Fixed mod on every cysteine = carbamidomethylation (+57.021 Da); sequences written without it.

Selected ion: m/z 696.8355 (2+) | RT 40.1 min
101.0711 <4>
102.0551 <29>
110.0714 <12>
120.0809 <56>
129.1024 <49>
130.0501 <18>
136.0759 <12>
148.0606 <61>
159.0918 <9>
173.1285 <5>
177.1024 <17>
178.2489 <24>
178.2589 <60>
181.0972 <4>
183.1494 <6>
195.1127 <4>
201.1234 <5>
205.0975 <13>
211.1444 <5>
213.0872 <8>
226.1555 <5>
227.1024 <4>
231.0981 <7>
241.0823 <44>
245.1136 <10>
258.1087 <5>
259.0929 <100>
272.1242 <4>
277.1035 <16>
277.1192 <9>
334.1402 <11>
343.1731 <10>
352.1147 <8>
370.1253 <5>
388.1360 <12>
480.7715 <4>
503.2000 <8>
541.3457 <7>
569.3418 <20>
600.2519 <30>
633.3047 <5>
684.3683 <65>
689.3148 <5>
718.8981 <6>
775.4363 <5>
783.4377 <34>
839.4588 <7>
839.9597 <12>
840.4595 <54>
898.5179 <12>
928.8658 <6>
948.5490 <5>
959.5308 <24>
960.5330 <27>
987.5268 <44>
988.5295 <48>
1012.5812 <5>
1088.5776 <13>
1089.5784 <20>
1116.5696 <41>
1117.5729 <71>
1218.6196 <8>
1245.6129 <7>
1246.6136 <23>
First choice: ADRILDVGFEEE
Reliability: 0.99
Modified residues: none; Matched intensity: 58%; Backbone bonds with an ion: 8 of 11; Precursor neutral mass: 1391.656 Da
What each peak is:
101.0711 <4> [none]
102.0551 <29> [immonium E]
110.0714 <12> [none]
120.0809 <56> [immonium F]
129.1024 <49> [none]
130.0501 <18> [y1-H2O]
136.0759 <12> [none]
148.0606 <61> [y1]
159.0918 <9> [none]
173.1285 <5> [none]
177.1024 <17> [GF-CO internal]
178.2489 <24> [none]
178.2589 <60> [none]
181.0972 <4> [none]
183.1494 <6> [none]
195.1127 <4> [none]
201.1234 <5> [none]
205.0975 <13> [GF internal]
211.1444 <5> [none]
213.0872 <8> [none]
226.1555 <5> [none]
227.1024 <4> [none]
231.0981 <7> [none]
241.0823 <44> [none]
245.1136 <10> [none]
258.1087 <5> [none]
259.0929 <100> [y2-H2O]
272.1242 <4> [DVG internal]
277.1035 <16> [y2]
277.1192 <9> [FE internal]
334.1402 <11> [GFE internal]
343.1731 <10> [b3]
352.1147 <8> [none]
370.1253 <5> [none]
388.1360 <12> [y3-H2O]
480.7715 <4> [none]
503.2000 <8> [none]
541.3457 <7> [a5]
569.3418 <20> [b5]
600.2519 <30> [none]
633.3047 <5> [none]
684.3683 <65> [b6]
689.3148 <5> [none]
718.8981 <6> [none]
775.4363 <5> [none]
783.4377 <34> [b7]
839.4588 <7> [none]
839.9597 <12> [none]
840.4595 <54> [b8]
898.5179 <12> [none]
928.8658 <6> [none]
948.5490 <5> [none]
959.5308 <24> [a9]
960.5330 <27> [a9 13C]
987.5268 <44> [b9]
988.5295 <48> [b9 13C]
1012.5812 <5> [none]
1088.5776 <13> [a10]
1089.5784 <20> [none]
1116.5696 <41> [b10]
1117.5729 <71> [none]
1218.6196 <8> [none]
1245.6129 <7> [b11]
1246.6136 <23> [none]

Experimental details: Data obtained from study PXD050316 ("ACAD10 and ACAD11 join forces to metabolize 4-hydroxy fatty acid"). The sample derives from Homo sapiens. Conditions of this sample: material: cell lysate affinity pull-down; extract: anti-HA pull-down. Protease: Glu-C. Instrument used: Orbitrap Fusion Lumos. Fragmentation used: HCD.